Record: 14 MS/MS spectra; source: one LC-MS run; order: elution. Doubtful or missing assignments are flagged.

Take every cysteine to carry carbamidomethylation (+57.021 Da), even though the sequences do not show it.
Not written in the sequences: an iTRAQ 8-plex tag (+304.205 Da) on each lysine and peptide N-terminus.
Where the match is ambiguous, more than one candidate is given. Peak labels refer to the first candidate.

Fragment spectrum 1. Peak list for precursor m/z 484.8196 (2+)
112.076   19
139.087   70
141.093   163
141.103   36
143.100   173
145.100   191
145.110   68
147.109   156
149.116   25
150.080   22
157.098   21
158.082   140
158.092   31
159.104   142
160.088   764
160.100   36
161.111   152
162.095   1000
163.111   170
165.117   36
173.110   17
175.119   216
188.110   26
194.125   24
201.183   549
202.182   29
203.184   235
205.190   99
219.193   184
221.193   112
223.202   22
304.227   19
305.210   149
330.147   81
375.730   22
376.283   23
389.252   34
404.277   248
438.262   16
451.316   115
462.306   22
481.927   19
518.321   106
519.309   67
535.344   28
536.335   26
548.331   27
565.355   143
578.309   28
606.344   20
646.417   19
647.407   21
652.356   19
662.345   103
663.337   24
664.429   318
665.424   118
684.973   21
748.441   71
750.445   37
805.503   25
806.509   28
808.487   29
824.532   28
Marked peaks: no assignments
ID: no peptide assigned
Observed mass: 967.625 Da

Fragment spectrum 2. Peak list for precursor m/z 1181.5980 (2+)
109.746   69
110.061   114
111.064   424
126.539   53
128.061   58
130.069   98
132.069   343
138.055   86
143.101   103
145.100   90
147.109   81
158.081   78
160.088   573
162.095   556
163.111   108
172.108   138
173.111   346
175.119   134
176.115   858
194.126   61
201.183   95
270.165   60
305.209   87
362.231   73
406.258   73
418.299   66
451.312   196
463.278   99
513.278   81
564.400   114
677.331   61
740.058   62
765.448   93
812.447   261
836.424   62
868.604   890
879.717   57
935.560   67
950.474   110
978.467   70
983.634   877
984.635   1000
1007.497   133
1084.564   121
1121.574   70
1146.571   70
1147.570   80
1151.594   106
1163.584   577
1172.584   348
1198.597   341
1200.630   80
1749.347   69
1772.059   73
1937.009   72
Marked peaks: no assignments
ID: not identified
Observed mass: 2361.181 Da

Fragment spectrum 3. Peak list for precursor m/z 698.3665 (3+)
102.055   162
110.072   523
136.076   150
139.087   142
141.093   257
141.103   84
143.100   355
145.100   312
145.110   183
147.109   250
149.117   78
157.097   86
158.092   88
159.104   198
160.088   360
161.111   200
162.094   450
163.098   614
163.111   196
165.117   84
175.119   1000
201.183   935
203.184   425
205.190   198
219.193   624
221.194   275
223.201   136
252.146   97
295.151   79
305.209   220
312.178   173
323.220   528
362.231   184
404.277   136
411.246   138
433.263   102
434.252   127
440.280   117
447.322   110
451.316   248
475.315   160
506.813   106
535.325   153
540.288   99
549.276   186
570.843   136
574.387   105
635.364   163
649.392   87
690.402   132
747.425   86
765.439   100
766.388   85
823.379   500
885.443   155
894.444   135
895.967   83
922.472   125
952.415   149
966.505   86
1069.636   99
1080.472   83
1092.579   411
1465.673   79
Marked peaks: no assignments
ID: unidentified
Observed mass: 2092.078 Da

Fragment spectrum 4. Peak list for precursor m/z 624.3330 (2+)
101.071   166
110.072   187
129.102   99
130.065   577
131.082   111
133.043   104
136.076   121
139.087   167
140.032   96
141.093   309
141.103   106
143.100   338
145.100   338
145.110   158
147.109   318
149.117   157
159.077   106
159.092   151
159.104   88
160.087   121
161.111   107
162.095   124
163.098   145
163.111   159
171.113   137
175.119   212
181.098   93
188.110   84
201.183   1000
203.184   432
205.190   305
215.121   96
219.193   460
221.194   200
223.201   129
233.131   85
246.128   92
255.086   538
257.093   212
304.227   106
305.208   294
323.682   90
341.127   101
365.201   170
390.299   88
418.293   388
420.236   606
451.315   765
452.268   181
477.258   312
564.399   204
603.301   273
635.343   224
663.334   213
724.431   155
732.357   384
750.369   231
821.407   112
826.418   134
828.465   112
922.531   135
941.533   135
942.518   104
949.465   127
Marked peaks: no assignments
ID: none found
Observed mass: 1246.651 Da

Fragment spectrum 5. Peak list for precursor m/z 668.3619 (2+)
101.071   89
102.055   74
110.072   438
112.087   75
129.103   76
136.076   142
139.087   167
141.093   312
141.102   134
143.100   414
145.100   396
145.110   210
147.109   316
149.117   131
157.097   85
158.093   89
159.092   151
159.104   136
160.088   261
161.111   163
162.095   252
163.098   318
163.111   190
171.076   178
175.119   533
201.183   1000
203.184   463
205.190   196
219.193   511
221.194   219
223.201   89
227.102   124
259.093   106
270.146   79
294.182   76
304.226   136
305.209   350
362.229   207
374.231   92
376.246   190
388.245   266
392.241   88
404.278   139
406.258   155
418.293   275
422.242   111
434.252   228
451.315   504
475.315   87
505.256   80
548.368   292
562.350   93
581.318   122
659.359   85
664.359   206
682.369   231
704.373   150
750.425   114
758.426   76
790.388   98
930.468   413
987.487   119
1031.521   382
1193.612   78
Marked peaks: 175.12 is y1, 704.37 is y5, 930.47 is y7, 406.26 is b1, 158.09 is y1-NH3, 475.32 is a2, 659.36 is parent-H2O 2+, 102.06 is imm. E, 112.09 is imm. R-NH3, 159.09 is imm. W
ID: TPELTWER
Probability correct: 0.35
Lower-ranked matches: none close
Observed mass: 1334.709 Da

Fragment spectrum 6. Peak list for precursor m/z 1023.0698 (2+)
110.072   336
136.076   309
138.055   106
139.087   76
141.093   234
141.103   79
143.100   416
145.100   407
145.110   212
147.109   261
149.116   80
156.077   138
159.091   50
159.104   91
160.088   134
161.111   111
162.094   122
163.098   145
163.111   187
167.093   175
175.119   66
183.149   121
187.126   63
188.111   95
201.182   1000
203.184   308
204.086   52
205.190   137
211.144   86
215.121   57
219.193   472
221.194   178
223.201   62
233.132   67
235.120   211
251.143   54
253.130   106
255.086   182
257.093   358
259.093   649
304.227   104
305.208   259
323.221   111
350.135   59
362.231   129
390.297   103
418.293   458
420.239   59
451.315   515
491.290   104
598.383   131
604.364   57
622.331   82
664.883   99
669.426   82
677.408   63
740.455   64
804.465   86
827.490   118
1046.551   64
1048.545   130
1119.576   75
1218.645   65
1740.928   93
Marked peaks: no assignments
ID: none found
Observed mass: 2044.125 Da

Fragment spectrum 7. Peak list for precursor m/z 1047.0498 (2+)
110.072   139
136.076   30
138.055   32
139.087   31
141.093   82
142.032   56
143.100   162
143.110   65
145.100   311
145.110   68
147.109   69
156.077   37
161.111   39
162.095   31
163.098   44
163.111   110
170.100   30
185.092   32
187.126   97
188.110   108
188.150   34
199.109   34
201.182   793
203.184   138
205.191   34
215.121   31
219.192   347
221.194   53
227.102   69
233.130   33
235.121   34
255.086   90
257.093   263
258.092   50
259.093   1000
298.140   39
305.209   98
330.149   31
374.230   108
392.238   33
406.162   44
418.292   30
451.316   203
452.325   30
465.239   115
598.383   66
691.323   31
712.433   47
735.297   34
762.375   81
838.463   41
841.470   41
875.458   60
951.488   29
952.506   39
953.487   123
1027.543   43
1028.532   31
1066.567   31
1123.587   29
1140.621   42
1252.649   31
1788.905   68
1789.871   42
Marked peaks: no assignments
ID: unassigned
Observed mass: 2092.085 Da

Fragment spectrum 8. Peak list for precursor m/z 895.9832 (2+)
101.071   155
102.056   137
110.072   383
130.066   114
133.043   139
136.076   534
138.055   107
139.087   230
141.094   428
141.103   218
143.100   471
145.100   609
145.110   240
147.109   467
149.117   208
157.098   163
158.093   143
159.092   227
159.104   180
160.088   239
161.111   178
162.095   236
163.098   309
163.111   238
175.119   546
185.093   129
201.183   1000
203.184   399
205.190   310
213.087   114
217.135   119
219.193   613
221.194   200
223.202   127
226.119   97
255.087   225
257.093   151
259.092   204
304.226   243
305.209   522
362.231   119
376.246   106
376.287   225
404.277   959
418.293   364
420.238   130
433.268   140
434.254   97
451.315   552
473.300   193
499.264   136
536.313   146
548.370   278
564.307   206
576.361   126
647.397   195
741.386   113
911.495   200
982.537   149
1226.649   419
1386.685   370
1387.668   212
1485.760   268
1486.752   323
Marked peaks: no assignments
ID: no reliable match
Observed mass: 1789.952 Da

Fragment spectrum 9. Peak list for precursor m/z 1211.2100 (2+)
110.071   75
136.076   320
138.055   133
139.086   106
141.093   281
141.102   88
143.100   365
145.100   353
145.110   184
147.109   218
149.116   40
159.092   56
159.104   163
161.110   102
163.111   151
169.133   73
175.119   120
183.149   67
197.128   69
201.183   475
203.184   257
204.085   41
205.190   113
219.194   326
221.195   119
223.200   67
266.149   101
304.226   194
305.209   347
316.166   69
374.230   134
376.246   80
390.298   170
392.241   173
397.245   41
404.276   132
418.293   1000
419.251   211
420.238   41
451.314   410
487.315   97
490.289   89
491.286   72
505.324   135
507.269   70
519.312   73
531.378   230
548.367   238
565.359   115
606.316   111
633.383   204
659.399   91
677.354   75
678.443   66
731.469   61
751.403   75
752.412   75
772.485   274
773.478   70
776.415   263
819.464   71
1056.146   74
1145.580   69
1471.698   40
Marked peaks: no assignments
ID: unknown
Observed mass: 2420.405 Da

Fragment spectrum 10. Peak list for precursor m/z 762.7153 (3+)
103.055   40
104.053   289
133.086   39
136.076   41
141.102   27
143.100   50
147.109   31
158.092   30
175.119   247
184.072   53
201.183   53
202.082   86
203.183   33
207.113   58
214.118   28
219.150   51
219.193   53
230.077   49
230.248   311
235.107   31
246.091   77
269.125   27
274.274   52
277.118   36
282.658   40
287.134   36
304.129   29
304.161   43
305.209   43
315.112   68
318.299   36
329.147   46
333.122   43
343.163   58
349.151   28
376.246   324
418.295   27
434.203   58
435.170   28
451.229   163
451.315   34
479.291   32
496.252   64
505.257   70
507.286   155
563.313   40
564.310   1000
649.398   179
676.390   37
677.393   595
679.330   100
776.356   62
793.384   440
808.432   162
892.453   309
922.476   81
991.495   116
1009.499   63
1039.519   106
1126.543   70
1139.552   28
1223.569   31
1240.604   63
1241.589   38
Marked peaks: no assignments
ID: not identified
Observed mass: 2285.124 Da

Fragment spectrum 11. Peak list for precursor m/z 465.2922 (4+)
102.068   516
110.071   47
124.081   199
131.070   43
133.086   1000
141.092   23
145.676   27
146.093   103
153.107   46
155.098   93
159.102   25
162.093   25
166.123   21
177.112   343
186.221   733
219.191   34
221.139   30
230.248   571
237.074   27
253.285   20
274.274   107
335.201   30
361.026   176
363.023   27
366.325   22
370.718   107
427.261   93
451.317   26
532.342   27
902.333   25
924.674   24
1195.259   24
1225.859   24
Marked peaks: no assignments
ID: unidentified
Observed mass: 1857.140 Da

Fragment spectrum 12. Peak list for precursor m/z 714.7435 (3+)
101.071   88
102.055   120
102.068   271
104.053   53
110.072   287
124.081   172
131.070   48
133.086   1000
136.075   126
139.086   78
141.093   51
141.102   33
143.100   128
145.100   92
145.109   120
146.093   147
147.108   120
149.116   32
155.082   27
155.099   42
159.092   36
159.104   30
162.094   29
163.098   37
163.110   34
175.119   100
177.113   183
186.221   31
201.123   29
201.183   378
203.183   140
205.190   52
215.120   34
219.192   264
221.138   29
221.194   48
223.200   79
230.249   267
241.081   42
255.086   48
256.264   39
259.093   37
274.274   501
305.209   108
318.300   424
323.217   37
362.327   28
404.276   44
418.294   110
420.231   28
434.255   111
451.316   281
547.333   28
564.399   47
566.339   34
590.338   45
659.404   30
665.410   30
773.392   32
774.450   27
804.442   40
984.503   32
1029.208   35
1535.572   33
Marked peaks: no assignments
ID: unknown
Observed mass: 2141.209 Da

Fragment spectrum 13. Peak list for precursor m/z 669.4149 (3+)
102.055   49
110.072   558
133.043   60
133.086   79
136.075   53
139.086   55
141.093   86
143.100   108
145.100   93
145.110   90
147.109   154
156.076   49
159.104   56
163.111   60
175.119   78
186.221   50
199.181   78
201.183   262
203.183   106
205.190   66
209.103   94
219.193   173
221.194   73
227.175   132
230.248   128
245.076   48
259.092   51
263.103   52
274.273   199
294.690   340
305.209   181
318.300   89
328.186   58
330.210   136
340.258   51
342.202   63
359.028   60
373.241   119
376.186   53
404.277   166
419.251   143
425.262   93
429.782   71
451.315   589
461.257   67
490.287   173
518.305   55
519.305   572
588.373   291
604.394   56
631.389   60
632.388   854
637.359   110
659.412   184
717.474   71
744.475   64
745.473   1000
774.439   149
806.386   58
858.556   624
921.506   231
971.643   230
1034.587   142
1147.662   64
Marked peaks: no assignments
ID: unknown
Observed mass: 2005.223 Da

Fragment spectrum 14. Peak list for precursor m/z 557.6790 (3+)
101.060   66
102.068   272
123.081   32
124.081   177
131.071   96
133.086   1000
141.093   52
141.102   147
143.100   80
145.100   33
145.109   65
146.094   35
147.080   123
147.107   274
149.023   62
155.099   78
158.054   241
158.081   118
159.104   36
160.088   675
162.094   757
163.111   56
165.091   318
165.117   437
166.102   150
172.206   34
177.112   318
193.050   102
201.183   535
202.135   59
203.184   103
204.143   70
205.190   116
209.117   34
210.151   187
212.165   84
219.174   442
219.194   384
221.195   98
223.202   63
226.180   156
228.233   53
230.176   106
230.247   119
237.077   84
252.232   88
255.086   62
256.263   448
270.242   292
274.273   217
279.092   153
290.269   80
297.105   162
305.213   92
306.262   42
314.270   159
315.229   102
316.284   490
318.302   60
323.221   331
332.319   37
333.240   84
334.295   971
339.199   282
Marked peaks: no assignments
ID: unknown
Observed mass: 1670.015 Da

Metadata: The biological material was derived from Homo sapiens. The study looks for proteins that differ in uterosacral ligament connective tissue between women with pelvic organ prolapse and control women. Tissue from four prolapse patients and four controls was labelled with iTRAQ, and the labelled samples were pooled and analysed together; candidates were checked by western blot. Experimental condition: material: uterosacral ligament connective tissue. Digestion was done with trypsin. The mass spectrometer was Q Exactive.